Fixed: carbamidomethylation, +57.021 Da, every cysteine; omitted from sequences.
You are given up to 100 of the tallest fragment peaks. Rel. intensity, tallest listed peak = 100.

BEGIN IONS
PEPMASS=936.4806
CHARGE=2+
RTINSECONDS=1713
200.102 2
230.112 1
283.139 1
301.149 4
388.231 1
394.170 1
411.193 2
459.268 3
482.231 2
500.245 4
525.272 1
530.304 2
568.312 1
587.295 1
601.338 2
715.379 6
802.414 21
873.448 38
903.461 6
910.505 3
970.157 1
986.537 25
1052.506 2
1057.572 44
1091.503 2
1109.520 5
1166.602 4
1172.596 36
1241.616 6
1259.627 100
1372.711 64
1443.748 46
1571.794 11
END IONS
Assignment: AQTQALSDALASNAAAAAAR
Chance of being right: 0.99
Competing matches: n/a
Formula: C76H130N26O29
Measured neutral mass: 1870.947 Da
Fragment annotation: 388.23: y4; 459.27: y5 +A; 530.30: y6 +A; 601.34: y7 +A; 715.38: y8 +N; 802.41: y9 +S; 873.45: y10 +A; 986.54: y11 +L; 1057.57: y12 +A; 1172.60: y13 +D; 1259.63: y14 +S; 1372.71: y15 +L; 1443.75: y16 +A; 1571.79: y17 +Q; 200.10: b2 +AQ; 301.15: b3 +T; 500.25: b5 +QA; 1241.62: y14-H2O; 283.14: b3-H2O; 411.19: b4-H2O; 482.23: b5-H2O; 230.11: int QT

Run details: The biological material was derived from Polytomella sp. SAG 198.80. The sample: strain: SAG 198.80; material: cells; medium: HBP medium with butyrate (1 gC/L); time: exponential growth phase. Digest: trypsin. Mass spectrometer: Q Exactive HF.